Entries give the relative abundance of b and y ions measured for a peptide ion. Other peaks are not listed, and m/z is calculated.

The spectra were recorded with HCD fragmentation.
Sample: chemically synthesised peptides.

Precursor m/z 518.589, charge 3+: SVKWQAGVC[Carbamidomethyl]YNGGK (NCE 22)
147.113, int 17 <y1>; 187.108, int 166 <b2>; 204.134, int 8 <y2>; 261.156, int 36 <y3>; 269.635, int 14 <y5++>; 315.174, int 74 <b5++>; 315.203, int 11 <b3>; 349.650, int 351 <y6++>
350.692, int 113 <b6++>; 375.199, int 61 <y4>; 379.203, int 192 <b7++>; 399.184, int 135 <y7++>; 427.695, int 96 <y8++>; 428.737, int 135 <b8++>; 463.213, int 73 <y9++>; 508.753, int 38 <b9++>
527.243, int 13 <y10++>; 538.262, int 289 <y5>; 620.282, int 36 <y11++>; 629.341, int 96 <b5>; 647.306, int 10 <b11++>; 684.330, int 680 <y12++>; 698.293, int 999 <y6>; 704.327, int 10 <b13++>
733.864, int 34 <y13++>; 757.399, int 309 <b7>; 797.361, int 151 <y7>; 854.383, int 258 <y8>; 856.468, int 99 <b8>; 925.420, int 70 <y9>; 1016.498, int 8 <b9>

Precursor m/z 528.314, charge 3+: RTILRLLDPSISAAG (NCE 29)
147.076, int 238 <y2>; 218.114, int 26 <y3>; 305.146, int 14 <y4>; 320.716, int 2 <b5++>; 433.800, int 21 <b7++>; 491.314, int 713 <b8++>; 539.840, int 51 <b9++>; 583.356, int 593 <b10++>
639.898, int 255 <b11++>; 683.414, int 476 <b12++>; 718.933, int 999 <b13++>; 754.451, int 21 <b14++>; 981.620, int 11 <b8>

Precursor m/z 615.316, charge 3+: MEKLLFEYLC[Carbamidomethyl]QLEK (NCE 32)
147.113, int 213 <y1>; 259.153, int 21 <y4++>; 261.090, int 113 <b2>; 276.155, int 139 <y2>; 339.168, int 69 <y5++>; 381.715, int 19 <b6++>; 389.185, int 56 <b3>; 389.239, int 203 <y3>
395.710, int 103 <y6++>; 446.236, int 44 <b7++>; 477.242, int 51 <y7++>; 502.269, int 140 <b4>; 517.298, int 166 <y4>; 527.768, int 18 <b8++>; 584.310, int 8 <b9++>; 677.329, int 999 <y5>
762.422, int 102 <b6>; 790.413, int 563 <y6>; 792.429, int 99 <y12++>; 856.950, int 20 <y13++>; 891.464, int 177 <b7>; 953.476, int 339 <y7>; 1054.528, int 94 <b8>; 1082.519, int 125 <y8>
1167.612, int 14 <b9>; 1229.587, int 44 <y9>; 1342.671, int 27 <y10>; 1455.755, int 15 <y11>

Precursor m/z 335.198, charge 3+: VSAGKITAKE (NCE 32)
148.060, int 826 <y1>; 187.108, int 205 <b2>; 258.145, int 67 <b3>; 276.155, int 999 <y2>; 345.213, int 70 <y6++>; 347.193, int 490 <y3>; 373.724, int 164 <y7++>; 409.243, int 162 <y8++>
448.240, int 768 <y4>; 452.759, int 146 <y9++>; 561.324, int 531 <y5>; 689.419, int 100 <y6>; 728.430, int 45 <b8>; 746.441, int 343 <y7>; 817.478, int 48 <y8>

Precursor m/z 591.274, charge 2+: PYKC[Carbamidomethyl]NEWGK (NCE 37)
147.113, int 314 <y1>; 204.134, int 771 <y2>; 261.123, int 299 <b2>; 389.218, int 111 <b3>; 390.214, int 690 <y3>; 461.216, int 245 <y7++>; 519.256, int 165 <y4>; 542.748, int 182 <y8++>
549.249, int 70 <b4>; 633.299, int 273 <y5>; 663.292, int 40 <b5>; 792.334, int 141 <b6>; 793.330, int 999 <y6>; 921.425, int 872 <y7>; 978.414, int 34 <b7>; 1035.435, int 21 <b8>
1084.488, int 508 <y8>